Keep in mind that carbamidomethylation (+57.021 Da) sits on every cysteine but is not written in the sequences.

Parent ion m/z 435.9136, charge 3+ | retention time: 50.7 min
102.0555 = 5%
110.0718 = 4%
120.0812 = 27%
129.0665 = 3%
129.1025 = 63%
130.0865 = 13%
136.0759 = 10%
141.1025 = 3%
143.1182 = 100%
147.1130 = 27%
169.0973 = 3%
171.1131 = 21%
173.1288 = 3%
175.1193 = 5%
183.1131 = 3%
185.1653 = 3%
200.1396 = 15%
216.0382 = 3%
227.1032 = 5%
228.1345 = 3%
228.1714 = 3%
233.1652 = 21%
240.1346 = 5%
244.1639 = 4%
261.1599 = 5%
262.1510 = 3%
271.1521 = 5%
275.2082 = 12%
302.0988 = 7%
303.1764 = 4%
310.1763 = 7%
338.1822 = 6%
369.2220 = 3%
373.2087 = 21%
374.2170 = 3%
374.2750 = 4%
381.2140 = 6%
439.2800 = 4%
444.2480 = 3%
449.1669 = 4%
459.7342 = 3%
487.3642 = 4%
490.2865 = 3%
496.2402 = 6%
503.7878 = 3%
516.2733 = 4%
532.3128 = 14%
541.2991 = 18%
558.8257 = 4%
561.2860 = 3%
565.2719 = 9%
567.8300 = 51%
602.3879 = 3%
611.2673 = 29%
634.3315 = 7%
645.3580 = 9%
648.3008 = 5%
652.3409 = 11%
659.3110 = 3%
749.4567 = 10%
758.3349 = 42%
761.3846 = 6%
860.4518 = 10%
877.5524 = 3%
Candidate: TVHINSIPAPEK - strong
Bond coverage: 6 of 11 | From protein: Synaptopodin-2 (Synpo2, Q91YE8) | Neutral mass: 1304.719 Da | Residues whose order the peaks leave open: T1-H3, I4-S6, P10-E11
Fragment annotation: 147.1130 [y1] | 373.2087 [y3] | 444.2480 [y4] | 541.2991 [y5] | 271.1521 [y5++] | 338.1822 [b3] | 652.3409 [b6] | 129.1025 [y1-H2O] | 130.0865 [y1-NH3] | 262.1510 [y5-H2O++] | 183.1131 [b2-H2O] | 634.3315 [b6-H2O] | 173.1288 [a2] | 102.0555 [imm(E)] | 110.0718 [imm(H)]
Probable second peptide in the scan: GIAGEKFDIVKK/3 at m/z 435.59, with 171.1131 [b2] | 275.2082 [y2] | 374.2750 [y3] | 487.3642 [y4] | 602.3879 [y5] | 749.4567 [y6] | 877.5524 [y7]

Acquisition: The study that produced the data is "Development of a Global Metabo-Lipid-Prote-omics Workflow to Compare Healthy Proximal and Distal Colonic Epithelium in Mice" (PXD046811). Material from Mus musculus was analysed. The sample: genotype: wild type; health: healthy. Proteins were proteolysed with trypsin. These are HCD spectra acquired on Q Exactive HF-X.